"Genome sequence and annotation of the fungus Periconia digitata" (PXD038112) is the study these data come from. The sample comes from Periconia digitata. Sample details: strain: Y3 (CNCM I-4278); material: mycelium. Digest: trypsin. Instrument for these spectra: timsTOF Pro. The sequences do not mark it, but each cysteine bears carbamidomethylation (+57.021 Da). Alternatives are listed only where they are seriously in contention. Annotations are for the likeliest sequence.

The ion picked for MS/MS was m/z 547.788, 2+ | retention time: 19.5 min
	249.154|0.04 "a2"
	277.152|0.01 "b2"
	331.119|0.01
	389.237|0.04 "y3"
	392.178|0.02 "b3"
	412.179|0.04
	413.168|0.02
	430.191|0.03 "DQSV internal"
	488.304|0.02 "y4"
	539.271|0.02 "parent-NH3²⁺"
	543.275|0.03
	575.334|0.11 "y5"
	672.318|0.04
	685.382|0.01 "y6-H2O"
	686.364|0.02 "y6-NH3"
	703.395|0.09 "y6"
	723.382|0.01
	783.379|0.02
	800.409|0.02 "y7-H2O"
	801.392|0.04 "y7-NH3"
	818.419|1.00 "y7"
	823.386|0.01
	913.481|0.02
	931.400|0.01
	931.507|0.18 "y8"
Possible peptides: {"YIDQSVLEK": 0.99}
Monoisotopic mass: 1093.5655 Da | Protein: Xaa-Pro aminopeptidase (PDIGIT_LOCUS10314, A0A9W4XQR1) | Residues: 416-424 | Taxon: Periconia digitata | Precursor neutral mass: 1093.561 Da